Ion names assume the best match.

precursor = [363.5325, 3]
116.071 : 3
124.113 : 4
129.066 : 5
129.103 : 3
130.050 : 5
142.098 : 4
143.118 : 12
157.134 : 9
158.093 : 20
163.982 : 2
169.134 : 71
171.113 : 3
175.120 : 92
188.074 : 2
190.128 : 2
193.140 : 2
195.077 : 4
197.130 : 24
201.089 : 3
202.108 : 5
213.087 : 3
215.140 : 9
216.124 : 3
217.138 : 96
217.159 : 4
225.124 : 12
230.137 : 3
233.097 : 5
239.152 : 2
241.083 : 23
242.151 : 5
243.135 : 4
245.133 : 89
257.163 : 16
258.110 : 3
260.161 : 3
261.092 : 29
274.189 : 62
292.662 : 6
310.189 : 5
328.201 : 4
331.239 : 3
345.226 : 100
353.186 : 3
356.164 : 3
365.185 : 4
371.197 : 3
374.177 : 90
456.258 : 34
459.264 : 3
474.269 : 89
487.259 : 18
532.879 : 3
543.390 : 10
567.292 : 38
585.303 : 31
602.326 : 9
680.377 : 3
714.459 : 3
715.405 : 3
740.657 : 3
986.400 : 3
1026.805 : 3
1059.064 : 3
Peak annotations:
175.120  y1
274.189  y2
345.226  y3
474.269  y4
602.326  y5
715.405  y6
245.133  b2
374.177  b3
487.259  b4
158.093  y1-NH3
257.163  y2-NH3
328.201  y3-NH3
456.258  y4-H2O
585.303  y5-NH3
292.662  y5-H2O^2
356.164  b3-H2O
217.138  a2
459.264  a4
143.118  AV-CO internal
171.113  AV internal
201.089  EA internal
215.140  EL-CO internal
225.124  EL-H2O internal
233.097  ME-CO internal
242.151  LQ internal
243.135  EL internal
258.110  QE internal
261.092  ME internal
353.186  ELQ-H2O internal
371.197  ELQ internal
Ranking:
* LMELQEAVR [99%]
Modified residues: none
Elemental formula: C46H81N13O15S
Explained intensity: 76%
Backbone bonds with an ion: 7 of 8
Order not shown by the fragments: L1-M2

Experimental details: Source organism: Homo sapiens. The proteins were cleaved with trypsin. Fragmentation = HCD.